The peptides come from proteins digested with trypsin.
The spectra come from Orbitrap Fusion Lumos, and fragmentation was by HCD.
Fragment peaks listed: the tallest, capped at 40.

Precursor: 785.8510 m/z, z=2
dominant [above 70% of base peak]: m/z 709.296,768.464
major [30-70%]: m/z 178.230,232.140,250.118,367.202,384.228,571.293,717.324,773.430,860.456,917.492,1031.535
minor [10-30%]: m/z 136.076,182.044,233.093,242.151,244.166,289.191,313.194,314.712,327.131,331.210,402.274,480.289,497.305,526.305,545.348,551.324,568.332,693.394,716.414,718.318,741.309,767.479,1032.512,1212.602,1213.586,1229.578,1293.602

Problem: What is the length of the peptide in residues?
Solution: Its length is 16 residues.

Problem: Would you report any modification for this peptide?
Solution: Yes, it has oxidation on M5.

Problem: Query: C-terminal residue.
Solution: R = arginine.

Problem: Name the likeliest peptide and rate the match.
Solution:
#1 GGYDM(ox)NGSGGNTLVGR 99%

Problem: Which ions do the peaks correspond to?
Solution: 1031.535 y11; 773.430 y8; 917.492 y10; 250.118 a3; 232.140 y2; 331.210 y3; 545.348 y5; 1293.602 y13; 716.414 y7; 136.076 Y immonium